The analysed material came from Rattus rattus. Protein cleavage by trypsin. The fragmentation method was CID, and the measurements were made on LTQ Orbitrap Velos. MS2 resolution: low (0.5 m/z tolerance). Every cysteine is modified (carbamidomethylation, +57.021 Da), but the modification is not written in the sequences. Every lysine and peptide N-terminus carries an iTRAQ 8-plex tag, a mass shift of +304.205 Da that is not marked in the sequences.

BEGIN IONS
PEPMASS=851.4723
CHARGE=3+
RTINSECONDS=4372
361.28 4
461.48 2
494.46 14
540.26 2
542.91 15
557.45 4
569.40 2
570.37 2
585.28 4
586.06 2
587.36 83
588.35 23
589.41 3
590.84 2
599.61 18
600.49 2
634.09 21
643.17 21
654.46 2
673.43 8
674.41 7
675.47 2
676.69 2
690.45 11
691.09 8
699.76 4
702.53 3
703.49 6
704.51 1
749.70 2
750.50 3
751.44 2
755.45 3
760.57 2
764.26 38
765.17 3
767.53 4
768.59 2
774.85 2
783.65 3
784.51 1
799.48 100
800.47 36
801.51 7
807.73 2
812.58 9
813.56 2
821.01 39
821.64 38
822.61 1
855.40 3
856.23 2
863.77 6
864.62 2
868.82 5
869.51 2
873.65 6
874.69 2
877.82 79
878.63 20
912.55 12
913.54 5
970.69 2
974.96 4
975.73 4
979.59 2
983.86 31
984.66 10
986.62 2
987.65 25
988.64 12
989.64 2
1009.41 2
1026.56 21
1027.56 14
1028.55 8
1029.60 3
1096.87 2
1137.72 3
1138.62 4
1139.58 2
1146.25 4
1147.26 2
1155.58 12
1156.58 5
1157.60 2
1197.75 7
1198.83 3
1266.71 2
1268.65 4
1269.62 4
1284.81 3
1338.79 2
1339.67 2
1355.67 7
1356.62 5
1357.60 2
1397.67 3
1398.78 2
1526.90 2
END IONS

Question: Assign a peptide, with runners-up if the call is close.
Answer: RLEGLNPLSLENLPDPEVSR - firm, 99%

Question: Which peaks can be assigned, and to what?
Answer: 799.48 is y7 | 587.36 is y5 | 877.82 is b13²⁺ | 821.01 is b12²⁺ | 764.26 is b11²⁺ | 800.47 is y7 M+1 | 983.86 is b15²⁺ | 987.65 is b6 | 588.35 is y5 M+1 | 1026.56 is y9 | 643.17 is b9²⁺ | 599.61 is b8²⁺ | 542.91 is b7²⁺ | 494.46 is b6²⁺ | 1027.56 is y9 M+1 | 912.55 is y8 | 988.64 is b6 M+1 | 1155.58 is y10 | 690.45 is b10-H2O²⁺ | 1355.67 is y12 | 1197.75 is b8 | 703.49 is b3 | 873.65 is b5 | 1156.58 is y10 M+1 | 1356.62 is y12 M+1 | 913.54 is y8 M+1 | 1269.62 is y11 M+1 | 1268.65 is y11 | 1138.62 is y10-NH3 | 1146.25 is b18²⁺ | 361.28 is y3 | 557.45 is b2-NH3 | 702.53 is y6 | 783.65 is y14²⁺ | 1284.81 is b9 | 1198.83 is b8 M+1 | 970.69 is b6-NH3 | 1139.58 is y10-NH3 M+1 | 461.48 is b1 | 874.69 is b5 M+1 | 1526.90 is b11 | 704.51 is b3 M+1

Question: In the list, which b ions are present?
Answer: b1, b3, b5, b6, b7, b8, b9, b11, b12, b13, b15 and b18.

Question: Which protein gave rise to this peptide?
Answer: Coiled-coil domain-containing protein 86 (Ccdc86, Q5XIB5, Rattus norvegicus), residues 10 to 29.